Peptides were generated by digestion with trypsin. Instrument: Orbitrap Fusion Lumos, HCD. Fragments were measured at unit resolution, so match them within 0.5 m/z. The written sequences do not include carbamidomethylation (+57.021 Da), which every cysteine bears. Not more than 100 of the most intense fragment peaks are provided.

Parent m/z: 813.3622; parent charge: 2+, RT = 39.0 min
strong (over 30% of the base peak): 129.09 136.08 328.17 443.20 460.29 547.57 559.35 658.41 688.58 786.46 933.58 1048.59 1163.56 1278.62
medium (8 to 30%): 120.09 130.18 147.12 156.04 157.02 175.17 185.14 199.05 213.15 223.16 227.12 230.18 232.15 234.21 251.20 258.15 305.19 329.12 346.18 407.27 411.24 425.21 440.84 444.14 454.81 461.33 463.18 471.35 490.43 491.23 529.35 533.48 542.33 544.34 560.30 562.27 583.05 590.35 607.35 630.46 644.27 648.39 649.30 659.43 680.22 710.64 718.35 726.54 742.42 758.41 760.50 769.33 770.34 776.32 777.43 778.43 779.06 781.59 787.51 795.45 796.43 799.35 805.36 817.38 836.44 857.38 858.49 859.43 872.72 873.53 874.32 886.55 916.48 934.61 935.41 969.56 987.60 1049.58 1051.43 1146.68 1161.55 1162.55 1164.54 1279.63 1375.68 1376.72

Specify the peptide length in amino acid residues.
The peptide has 14 residues.

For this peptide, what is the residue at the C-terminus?
Arginine (R).

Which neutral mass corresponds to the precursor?
A neutral mass of 1624.710 Da follows from (m/z − 1.00728) × 2.

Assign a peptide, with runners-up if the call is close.
YSPDDDFQVVNNGR (0.99)

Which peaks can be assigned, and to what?
175.17: y1
232.15: y2
346.18: y3
460.29: y4
559.35: y5
658.41: y6
786.46: y7
933.58: y8
1048.59: y9
1163.56: y10
1278.62: y11
1375.68: y12
688.58: y12++
251.20: b2
463.18: b4
328.17: y3-H2O
542.33: y5-NH3
916.48: y8-NH3
223.16: a2
120.09: imm(F)
461.33: y4 isotope
659.43: y6 isotope
787.51: y7 isotope
934.61: y8 isotope
1049.58: y9 isotope
1164.54: y10 isotope
1279.63: y11 isotope
1376.72: y12 isotope